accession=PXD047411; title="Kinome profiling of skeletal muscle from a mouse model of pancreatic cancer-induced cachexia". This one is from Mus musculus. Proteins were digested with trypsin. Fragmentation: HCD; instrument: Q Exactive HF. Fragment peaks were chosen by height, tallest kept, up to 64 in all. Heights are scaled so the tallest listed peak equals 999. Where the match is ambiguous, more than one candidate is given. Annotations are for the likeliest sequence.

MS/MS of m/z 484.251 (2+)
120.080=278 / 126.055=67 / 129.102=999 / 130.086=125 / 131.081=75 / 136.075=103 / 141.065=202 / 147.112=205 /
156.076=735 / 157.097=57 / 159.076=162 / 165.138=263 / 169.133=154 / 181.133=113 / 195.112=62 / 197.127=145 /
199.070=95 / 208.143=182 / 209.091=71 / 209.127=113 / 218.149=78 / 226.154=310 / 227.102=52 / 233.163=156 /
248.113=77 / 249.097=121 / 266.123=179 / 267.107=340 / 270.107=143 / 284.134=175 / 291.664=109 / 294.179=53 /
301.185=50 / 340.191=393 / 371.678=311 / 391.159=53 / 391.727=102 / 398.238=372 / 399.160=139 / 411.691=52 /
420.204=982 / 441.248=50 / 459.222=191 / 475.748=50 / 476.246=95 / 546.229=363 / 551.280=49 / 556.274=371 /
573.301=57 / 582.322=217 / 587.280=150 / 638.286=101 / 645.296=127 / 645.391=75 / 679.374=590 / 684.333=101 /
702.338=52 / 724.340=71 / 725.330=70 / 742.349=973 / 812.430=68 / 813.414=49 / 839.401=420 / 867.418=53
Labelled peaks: [(156.08, "y1"), (284.13, "y2"), (399.16, "y3"), (546.23, "y4"), (645.30, "y5"), (742.35, "y6"), (371.68, "y6²⁺"), (839.40, "y7"), (420.20, "y7²⁺"), (226.15, "b2"), (812.43, "b7"), (266.12, "y2-H2O"), (267.11, "y2-NH3"), (724.34, "y6-H2O"), (411.69, "y7-NH3²⁺"), (208.14, "b2-H2O"), (209.13, "b2-NH3"), (169.13, "internal-PV-CO"), (195.11, "internal-PP"), (197.13, "internal-PV"), (294.18, "internal-PPV"), (391.16, "internal-FDQ"), (441.25, "internal-PPVF"), (459.22, "internal-PVFD"), (556.27, "internal-PPVFD"), (587.28, "internal-PVFDQ"), (684.33, "internal-PPVFDQ"), (120.08, "F immonium")]
Putative peptide: KPPVFDQH - 0.99
Explained intensity: 56%
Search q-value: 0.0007
Species: Mus musculus
Measured neutral mass: 966.487 Da
Specificity: one end was not made by the enzyme
Order not fixed by the main ion series: none